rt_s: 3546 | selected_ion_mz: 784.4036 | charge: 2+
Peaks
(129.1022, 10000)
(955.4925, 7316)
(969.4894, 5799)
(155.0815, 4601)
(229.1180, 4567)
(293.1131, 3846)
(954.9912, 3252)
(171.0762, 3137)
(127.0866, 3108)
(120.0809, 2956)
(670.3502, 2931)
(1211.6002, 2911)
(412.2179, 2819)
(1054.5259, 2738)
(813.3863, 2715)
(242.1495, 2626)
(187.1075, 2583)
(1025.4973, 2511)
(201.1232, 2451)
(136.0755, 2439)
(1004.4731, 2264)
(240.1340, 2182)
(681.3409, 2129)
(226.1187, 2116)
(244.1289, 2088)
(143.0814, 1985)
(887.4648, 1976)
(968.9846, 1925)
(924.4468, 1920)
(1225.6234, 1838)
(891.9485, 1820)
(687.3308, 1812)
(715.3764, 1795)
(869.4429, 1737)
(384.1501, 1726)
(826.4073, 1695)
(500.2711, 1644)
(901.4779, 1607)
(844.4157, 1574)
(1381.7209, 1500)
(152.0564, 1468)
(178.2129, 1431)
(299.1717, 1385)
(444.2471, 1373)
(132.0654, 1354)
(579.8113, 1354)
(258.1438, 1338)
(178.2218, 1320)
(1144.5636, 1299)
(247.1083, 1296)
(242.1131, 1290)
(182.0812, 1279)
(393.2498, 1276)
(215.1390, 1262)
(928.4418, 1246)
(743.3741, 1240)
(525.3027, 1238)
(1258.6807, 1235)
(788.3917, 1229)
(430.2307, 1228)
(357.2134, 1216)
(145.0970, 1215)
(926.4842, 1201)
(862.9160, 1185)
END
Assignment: VEKSVTGWKEIEY
Confidence: 99%
PTMs: none | Formula: C72H110N16O23 | Theoretical neutral mass: 1566.7930 Da | Precursor error: -0.2 ppm | Explained intensity: 26% | Cleavages seen: 7 of 12 | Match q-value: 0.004 | Species: Homo sapiens | Observed mass: 1566.793 Da | Residues the ladder does not order: V1-E2, G7-W8, K9-E12
Interpreted peaks:
mz,ion
229.1180,b2
293.1131,y2-H2O
670.3502,y11++
1211.6002,y10
1025.4973,y8
201.1232,a2
136.0755,imm Y
240.1340,int VTG-H2O
681.3409,y5
887.4648,b8
924.4468,y7
500.2711,int KEIE
444.2471,b4
258.1438,int VTG
182.0812,y1
525.3027,b5-H2O
357.2134,b3

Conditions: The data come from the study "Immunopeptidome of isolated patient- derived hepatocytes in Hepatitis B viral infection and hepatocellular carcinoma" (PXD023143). Material from Homo sapiens was analysed. The peptides were analyzed without enzymatic digestion. Setup: Orbitrap Fusion Lumos, HCD.